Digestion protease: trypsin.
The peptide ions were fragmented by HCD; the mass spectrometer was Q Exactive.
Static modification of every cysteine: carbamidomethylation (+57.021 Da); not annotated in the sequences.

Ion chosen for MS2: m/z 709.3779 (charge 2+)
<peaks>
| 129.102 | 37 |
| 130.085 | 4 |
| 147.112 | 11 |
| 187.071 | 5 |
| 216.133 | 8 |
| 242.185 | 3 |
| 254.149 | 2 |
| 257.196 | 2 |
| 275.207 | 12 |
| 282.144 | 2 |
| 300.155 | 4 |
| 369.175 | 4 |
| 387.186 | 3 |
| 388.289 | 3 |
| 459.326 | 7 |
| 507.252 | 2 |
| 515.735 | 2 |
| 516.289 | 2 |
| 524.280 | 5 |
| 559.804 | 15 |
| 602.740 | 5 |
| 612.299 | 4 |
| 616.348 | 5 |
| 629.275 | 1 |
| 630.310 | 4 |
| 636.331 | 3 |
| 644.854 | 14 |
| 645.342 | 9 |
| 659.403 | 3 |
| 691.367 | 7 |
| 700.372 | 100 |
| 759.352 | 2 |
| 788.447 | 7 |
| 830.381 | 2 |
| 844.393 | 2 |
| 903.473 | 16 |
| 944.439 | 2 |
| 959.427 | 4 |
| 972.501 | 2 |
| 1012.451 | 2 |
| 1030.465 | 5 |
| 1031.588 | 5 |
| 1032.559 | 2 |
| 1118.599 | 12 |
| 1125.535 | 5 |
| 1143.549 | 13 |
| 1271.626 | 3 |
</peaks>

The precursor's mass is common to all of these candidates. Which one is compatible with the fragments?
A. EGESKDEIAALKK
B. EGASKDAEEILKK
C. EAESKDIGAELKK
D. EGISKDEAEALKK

Choose D, EGISKDEAEALKK.

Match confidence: 99%
Ions assigned: 147.112 -> y1, 275.207 -> y2, 388.289 -> y3, 459.326 -> y4, 659.403 -> y6, 788.447 -> y7, 903.473 -> y8, 516.289 -> y9 2+, 1118.599 -> y10, 559.804 -> y10 2+, 616.348 -> y11 2+, 644.854 -> y12 2+, 187.071 -> b2, 300.155 -> b3, 387.186 -> b4, 630.310 -> b6, 759.352 -> b7, 830.381 -> b8, 959.427 -> b9, 1030.465 -> b10, 515.735 -> b10 2+, 1143.549 -> b11, 636.331 -> b12 2+, 129.102 -> y1-H2O, 130.085 -> y1-NH3, 257.196 -> y2-H2O, 282.144 -> b3-H2O, 369.175 -> b4-H2O, 612.299 -> b6-H2O, 1012.451 -> b10-H2O, 1125.535 -> b11-H2O, 700.372 -> p-H2O 2+, 216.133 -> int. SK, 242.185 -> int. LK